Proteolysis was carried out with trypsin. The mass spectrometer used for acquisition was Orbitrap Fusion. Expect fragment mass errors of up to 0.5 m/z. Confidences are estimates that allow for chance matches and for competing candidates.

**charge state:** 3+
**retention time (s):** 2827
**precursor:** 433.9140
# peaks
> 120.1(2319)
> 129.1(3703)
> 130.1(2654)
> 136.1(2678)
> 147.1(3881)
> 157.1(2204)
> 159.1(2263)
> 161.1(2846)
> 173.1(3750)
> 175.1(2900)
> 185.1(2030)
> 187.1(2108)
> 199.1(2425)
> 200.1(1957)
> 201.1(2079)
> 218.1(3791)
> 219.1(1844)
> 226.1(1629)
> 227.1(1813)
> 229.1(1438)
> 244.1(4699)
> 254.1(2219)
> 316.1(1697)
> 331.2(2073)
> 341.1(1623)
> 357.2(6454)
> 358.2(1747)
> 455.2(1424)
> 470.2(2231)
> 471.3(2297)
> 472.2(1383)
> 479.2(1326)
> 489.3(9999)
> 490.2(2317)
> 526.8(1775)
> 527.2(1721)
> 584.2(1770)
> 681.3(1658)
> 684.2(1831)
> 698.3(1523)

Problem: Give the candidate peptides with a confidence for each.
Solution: NELINNLGTIAK 0.99

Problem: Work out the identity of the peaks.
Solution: 147.1 -> y1 | 218.1 -> y2 | 331.2 -> y3 | 489.3 -> y5 | 244.1 -> b2 | 357.2 -> b3 | 470.2 -> b4 | 584.2 -> b5 | 698.3 -> b6 | 129.1 -> y1-H2O | 201.1 -> y2-NH3 | 471.3 -> y5-H2O | 358.2 -> b3 13C | 490.2 -> y5 13C